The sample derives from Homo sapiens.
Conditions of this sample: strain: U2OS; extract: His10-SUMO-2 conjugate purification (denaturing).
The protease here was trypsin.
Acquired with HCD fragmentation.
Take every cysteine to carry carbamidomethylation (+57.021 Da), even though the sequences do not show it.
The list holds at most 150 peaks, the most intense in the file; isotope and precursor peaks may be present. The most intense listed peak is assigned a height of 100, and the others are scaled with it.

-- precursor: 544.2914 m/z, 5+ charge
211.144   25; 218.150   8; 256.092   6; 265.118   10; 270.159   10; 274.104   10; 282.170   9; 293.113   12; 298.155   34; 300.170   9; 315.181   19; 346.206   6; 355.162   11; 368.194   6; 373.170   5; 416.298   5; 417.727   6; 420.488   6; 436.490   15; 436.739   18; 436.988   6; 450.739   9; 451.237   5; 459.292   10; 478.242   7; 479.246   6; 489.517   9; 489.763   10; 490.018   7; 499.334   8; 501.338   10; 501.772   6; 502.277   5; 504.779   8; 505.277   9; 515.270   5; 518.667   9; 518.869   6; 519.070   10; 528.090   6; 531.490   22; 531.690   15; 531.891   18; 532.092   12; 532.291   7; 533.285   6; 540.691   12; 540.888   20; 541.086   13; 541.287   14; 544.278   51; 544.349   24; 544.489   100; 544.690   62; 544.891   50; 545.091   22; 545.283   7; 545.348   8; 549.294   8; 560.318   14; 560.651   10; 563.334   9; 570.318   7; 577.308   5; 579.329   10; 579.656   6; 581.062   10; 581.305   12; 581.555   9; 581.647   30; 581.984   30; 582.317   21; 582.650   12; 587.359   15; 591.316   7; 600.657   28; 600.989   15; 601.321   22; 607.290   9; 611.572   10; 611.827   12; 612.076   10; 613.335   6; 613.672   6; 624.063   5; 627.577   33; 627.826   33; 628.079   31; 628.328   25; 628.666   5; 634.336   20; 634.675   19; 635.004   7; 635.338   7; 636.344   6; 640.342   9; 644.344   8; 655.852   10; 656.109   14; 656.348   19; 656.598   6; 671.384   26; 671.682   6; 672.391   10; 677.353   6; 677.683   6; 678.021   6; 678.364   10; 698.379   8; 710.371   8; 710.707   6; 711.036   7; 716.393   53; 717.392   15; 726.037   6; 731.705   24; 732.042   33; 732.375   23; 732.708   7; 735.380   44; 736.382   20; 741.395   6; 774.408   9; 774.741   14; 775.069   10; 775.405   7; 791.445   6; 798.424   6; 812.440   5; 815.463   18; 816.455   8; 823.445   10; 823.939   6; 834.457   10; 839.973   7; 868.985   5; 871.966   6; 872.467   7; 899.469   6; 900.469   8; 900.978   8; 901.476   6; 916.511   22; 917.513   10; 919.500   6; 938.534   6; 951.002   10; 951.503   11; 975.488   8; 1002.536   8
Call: PIWKYETGPGGTSRGKPAVGDM(ox)LRK
Confidence: 99%
Alternative assignments: none close
Mods: oxidation on M22; Calculated monoisotopic mass: 2716.4119 Da; Intensity explained: 41%; Cleavages seen: 14 of 24; Protein: FMR1-interacting protein NUFIP2 (NUFIP2, Q7Z417); Organism: Homo sapiens
Identified fragments: b2 = 211.144, y4²⁺ = 282.170, y6²⁺ = 368.194, y3 = 416.298, y7²⁺ = 417.727, b7-H2O²⁺ = 450.739, b7-H2O²⁺ iso1 = 451.237, internal WKY = 478.242, y4-CH4SO = 499.334, y9²⁺ = 501.772, y9²⁺ iso1 = 502.277, precursor-CH4SO⁵⁺ = 531.490, precursor-CH4SO⁵⁺ iso1 = 531.690, precursor-CH4SO⁵⁺ iso2 = 531.891, precursor-CH4SO⁵⁺ iso3 = 532.092, precursor-H2O⁵⁺ = 540.691, precursor-NH3⁵⁺ = 540.888, precursor-NH3⁵⁺ iso1 = 541.086, precursor-NH3⁵⁺ iso2 = 541.287, y16³⁺ = 549.294, y4 = 563.334, y17³⁺ = 581.647, y17³⁺ iso1 = 581.984, y17³⁺ iso2 = 582.317, y17³⁺ iso3 = 582.650, y18³⁺ = 600.657, y18³⁺ iso1 = 600.989, y18³⁺ iso2 = 601.321, internal WKYE = 607.290, y19³⁺ = 634.336, y19³⁺ iso1 = 634.675, y19³⁺ iso2 = 635.004, y19³⁺ iso3 = 635.338, y6-CH4SO = 671.384, y6-CH4SO iso1 = 672.391, y20³⁺ = 677.353, y20³⁺ iso1 = 677.683, y20³⁺ iso2 = 678.021, y5 = 678.364, y21³⁺ = 731.705, y21³⁺ iso1 = 732.042, y21³⁺ iso2 = 732.375, y21³⁺ iso3 = 732.708, y6 = 735.380, y6 iso1 = 736.382, y22³⁺ = 774.408, y22³⁺ iso1 = 774.741, y22³⁺ iso2 = 775.069, y22³⁺ iso3 = 775.405, y16-CH4SO²⁺ = 791.445, y16²⁺ = 823.445, y16²⁺ iso1 = 823.939, y7 = 834.457, y17-CH4SO²⁺ = 839.973, y17²⁺ = 871.966, y17²⁺ iso1 = 872.467, y18²⁺ = 900.469, y18²⁺ iso1 = 900.978, y18²⁺ iso2 = 901.476, y9-CH4SO = 938.534, y19²⁺ = 951.002, y19²⁺ iso1 = 951.503, b8 = 975.488, y9 = 1002.536